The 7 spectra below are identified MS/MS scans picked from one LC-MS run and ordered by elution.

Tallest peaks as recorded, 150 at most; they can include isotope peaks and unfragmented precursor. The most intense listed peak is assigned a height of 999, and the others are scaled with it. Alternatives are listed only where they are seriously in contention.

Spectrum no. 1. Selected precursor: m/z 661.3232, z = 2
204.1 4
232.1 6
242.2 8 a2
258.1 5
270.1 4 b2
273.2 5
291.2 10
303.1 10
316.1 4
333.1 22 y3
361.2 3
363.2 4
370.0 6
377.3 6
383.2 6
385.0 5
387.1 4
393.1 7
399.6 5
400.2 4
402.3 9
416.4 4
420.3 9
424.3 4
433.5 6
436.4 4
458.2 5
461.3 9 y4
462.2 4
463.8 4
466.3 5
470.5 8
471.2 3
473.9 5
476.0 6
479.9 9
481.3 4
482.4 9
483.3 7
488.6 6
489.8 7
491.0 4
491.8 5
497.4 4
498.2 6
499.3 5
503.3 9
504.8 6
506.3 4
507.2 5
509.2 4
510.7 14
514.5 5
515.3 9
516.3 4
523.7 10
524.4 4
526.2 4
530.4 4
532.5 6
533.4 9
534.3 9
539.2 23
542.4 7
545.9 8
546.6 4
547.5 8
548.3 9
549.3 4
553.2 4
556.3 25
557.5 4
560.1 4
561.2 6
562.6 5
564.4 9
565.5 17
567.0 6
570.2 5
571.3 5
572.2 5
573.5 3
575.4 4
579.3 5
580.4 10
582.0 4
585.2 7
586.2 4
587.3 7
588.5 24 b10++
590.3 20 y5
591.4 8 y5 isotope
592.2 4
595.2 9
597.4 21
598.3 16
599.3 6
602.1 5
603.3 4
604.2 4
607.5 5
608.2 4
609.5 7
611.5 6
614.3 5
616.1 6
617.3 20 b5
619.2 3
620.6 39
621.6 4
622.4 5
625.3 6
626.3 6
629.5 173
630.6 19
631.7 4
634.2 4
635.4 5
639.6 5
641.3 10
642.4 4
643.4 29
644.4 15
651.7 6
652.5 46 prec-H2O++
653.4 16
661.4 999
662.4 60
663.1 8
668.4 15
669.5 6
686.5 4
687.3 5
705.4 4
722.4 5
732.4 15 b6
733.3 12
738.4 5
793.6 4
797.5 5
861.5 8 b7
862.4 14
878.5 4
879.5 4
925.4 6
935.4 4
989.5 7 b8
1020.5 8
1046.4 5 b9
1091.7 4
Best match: RIEAM(+15.99)N(+0.98)EKGEK
P(correct): 99%
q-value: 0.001

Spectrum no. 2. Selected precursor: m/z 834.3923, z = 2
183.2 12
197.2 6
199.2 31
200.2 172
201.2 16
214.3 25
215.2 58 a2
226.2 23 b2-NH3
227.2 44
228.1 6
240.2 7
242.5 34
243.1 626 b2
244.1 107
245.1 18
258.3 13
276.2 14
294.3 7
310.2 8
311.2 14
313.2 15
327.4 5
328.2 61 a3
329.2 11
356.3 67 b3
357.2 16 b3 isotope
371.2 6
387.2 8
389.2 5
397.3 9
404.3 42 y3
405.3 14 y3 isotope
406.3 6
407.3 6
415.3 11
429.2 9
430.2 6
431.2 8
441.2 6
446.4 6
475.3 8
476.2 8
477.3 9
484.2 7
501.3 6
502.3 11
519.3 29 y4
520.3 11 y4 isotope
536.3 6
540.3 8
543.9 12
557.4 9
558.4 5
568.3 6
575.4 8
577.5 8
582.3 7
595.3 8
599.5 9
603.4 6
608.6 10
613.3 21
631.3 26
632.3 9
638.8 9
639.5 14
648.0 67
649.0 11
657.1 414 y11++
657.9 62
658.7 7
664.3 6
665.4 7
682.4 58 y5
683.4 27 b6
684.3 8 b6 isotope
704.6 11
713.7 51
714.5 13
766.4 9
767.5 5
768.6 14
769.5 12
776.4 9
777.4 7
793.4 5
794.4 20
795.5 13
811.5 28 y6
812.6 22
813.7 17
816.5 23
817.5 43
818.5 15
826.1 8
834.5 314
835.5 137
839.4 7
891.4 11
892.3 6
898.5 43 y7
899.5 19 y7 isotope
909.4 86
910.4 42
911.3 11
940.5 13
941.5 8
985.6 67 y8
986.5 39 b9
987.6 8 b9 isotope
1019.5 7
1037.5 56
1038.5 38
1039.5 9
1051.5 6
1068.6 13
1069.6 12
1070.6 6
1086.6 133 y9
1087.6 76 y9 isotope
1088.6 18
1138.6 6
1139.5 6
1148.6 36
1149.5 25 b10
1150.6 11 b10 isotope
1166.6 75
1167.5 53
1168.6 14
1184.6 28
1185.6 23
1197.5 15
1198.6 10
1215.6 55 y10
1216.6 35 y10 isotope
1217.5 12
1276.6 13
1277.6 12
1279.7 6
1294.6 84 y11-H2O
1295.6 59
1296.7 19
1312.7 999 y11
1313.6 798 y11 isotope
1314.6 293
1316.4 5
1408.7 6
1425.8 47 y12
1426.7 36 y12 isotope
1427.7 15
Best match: (+43.01)-AQIPETSSEYDKEK
P(correct): 85%
Other contenders: anything else (prob. 15%)
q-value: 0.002

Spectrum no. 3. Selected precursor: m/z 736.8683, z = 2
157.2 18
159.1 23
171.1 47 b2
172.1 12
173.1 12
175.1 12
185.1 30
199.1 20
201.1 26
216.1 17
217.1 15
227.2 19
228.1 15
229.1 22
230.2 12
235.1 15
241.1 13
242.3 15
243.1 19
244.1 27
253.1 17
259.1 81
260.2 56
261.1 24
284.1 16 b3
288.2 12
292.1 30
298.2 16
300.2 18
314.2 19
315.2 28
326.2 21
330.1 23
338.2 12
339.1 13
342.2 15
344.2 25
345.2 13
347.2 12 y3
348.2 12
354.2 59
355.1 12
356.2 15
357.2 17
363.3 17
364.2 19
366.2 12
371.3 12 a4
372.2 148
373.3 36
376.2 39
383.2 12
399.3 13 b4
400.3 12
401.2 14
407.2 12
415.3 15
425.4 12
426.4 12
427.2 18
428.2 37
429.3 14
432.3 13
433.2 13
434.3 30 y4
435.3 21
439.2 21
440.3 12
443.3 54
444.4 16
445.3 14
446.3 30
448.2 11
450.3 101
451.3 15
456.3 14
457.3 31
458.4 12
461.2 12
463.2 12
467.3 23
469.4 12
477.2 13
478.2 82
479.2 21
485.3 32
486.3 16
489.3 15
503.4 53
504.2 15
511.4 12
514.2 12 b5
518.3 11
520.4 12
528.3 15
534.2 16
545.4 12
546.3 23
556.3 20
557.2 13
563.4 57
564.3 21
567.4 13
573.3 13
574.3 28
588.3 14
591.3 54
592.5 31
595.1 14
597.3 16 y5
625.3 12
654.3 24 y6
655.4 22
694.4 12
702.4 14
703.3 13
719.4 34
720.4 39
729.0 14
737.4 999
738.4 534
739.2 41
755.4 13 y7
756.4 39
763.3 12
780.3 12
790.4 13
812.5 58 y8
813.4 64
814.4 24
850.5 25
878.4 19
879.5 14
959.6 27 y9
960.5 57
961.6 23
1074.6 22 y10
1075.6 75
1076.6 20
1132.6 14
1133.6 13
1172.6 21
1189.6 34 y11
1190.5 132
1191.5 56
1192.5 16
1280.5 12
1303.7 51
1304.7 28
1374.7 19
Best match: VAIDDFGTGYSSLK
P(correct): 90%
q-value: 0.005

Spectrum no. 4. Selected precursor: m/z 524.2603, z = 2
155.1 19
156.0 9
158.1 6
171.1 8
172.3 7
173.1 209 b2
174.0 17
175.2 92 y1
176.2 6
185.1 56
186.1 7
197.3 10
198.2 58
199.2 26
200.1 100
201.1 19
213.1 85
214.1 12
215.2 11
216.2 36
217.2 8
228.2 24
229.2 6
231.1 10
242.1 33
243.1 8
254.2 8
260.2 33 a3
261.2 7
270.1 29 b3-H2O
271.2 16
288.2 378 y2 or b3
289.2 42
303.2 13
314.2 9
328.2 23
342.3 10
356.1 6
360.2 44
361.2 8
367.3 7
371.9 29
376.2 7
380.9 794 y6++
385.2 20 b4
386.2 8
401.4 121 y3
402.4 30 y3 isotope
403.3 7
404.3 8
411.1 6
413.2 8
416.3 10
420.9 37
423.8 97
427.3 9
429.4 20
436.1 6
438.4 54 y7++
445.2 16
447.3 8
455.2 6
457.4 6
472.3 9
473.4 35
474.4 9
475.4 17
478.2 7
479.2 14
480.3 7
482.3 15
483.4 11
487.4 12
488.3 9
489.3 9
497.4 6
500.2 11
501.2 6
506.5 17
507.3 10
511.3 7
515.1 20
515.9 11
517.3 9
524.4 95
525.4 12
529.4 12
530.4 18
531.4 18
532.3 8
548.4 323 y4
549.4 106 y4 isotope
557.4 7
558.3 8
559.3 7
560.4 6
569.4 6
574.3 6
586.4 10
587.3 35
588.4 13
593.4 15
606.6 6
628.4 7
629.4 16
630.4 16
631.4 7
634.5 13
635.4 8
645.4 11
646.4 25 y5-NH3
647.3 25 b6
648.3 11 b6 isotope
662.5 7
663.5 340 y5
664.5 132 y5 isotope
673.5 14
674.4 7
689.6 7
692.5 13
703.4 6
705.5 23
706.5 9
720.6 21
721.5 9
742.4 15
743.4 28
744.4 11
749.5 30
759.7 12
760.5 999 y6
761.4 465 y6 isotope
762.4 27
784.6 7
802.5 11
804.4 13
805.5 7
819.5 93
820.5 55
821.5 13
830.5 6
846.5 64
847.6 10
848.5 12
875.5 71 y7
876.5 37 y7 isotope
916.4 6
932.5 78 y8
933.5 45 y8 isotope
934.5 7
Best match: N(+0.98)GDPDFIIR
P(correct): 98%
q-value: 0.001

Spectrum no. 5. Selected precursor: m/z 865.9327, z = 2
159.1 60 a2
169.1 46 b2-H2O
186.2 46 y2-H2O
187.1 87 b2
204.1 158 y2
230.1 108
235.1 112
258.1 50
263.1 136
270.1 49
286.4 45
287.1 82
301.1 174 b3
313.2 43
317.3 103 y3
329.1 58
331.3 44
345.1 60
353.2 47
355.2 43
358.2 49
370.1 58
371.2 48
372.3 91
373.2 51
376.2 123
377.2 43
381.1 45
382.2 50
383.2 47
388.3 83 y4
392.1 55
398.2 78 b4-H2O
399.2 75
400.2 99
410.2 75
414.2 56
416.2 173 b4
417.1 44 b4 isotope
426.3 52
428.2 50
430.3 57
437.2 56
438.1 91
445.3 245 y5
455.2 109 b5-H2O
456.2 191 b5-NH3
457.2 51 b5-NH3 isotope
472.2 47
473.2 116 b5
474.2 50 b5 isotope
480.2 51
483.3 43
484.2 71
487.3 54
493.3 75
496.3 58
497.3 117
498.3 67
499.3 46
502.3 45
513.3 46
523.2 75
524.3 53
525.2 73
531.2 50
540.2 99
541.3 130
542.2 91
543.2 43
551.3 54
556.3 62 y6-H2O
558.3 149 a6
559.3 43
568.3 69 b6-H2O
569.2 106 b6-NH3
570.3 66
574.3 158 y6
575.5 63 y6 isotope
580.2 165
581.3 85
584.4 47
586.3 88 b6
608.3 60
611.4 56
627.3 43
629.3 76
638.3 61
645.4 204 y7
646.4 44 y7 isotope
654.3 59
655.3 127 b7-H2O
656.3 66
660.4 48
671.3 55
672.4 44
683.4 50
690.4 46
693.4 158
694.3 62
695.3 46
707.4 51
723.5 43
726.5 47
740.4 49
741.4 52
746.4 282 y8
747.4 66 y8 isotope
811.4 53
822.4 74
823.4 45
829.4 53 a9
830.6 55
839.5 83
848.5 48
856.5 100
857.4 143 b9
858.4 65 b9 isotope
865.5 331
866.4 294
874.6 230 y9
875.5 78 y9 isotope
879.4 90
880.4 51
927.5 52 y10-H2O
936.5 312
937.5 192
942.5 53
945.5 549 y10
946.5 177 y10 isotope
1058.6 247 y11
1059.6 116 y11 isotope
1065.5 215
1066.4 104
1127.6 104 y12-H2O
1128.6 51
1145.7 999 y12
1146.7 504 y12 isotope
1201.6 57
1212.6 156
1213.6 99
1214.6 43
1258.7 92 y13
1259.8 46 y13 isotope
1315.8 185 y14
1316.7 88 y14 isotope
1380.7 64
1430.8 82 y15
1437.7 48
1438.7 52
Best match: N(+0.98)ANDGISLAQTAEGALGK
P(correct): 85%
Other contenders: NAN(+0.98)DGISLAQTAEGALGK (prob. 10%)
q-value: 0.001

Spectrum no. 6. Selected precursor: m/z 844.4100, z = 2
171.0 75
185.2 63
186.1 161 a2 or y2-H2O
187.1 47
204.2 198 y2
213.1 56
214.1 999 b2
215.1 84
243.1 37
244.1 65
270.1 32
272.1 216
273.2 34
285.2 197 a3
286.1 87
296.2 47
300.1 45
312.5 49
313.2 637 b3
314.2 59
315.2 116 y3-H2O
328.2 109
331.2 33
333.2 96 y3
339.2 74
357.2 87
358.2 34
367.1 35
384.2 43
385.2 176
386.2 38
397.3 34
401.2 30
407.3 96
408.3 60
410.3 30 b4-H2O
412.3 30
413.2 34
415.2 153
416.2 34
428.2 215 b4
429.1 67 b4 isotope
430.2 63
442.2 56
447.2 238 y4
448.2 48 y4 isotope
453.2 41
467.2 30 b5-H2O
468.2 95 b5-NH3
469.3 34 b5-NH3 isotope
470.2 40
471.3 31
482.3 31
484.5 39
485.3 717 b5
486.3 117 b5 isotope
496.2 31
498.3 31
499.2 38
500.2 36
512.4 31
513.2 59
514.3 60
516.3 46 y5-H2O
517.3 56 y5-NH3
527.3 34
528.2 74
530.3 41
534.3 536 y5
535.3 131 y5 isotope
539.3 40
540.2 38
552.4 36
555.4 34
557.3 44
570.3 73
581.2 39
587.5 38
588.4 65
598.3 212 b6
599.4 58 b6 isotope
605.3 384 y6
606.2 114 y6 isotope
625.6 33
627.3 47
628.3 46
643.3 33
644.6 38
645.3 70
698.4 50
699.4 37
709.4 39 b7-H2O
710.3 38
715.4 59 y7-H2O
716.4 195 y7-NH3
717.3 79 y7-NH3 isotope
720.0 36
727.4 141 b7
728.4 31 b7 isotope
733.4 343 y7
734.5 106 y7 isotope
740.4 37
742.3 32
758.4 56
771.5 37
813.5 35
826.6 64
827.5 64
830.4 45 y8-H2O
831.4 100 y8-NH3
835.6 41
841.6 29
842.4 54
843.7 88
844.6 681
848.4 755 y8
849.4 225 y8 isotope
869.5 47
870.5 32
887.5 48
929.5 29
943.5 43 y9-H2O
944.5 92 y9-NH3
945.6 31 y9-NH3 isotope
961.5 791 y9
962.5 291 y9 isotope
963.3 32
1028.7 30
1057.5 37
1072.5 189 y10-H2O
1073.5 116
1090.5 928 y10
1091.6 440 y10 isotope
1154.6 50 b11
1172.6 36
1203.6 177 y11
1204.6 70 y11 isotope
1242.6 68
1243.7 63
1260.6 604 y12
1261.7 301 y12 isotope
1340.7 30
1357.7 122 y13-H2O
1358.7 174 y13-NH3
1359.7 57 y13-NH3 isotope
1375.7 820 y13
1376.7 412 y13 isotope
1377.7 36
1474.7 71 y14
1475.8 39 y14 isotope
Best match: (+43.01)-GLVDGLELDQASNEGK
P(correct): 90%
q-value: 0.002

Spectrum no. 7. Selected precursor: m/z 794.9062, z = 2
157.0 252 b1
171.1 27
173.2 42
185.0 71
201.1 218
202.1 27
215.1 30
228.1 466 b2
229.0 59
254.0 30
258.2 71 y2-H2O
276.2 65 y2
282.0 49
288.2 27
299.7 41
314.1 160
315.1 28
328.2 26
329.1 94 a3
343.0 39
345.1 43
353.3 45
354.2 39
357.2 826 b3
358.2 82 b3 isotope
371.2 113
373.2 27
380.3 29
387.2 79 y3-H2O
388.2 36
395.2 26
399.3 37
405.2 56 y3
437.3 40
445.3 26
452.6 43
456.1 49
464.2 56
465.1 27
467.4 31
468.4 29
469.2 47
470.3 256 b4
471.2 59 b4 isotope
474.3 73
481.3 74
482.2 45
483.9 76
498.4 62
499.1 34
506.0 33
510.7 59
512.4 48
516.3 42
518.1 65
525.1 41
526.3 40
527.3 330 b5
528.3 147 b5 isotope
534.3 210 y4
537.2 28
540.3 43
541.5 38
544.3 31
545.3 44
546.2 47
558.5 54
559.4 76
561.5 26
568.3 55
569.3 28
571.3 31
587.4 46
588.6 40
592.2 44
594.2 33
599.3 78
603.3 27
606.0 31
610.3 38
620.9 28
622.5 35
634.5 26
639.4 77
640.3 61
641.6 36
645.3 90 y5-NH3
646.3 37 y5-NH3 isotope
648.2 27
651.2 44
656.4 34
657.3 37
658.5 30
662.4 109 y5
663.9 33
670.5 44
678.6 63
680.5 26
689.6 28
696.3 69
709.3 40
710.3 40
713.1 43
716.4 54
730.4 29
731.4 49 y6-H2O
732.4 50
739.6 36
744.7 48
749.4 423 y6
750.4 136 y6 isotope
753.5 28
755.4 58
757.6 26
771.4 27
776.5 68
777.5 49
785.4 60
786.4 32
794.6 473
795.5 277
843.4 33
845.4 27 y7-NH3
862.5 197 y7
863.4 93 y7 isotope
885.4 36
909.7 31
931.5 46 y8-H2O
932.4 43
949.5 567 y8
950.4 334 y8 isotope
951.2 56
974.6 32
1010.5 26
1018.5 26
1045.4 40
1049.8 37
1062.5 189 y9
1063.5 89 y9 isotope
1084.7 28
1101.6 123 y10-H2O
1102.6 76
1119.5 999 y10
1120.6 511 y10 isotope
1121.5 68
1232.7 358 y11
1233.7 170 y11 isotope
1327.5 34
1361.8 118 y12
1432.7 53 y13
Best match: (+43.01)-LAEIGLSLSQEEEK
P(correct): 90%
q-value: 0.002

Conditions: Sample conditions: organism: enrichment culture (Acetobacterium wieringae and Comamonas sp.); material: cells; medium: H2/bicarbonate minimal medium; treatment: no isoprene; time: 10 days. The protease used was trypsin. Spectra were recorded on Orbitrap Fusion Lumos using HCD fragmentation. MS2 resolution: low (0.5 m/z tolerance).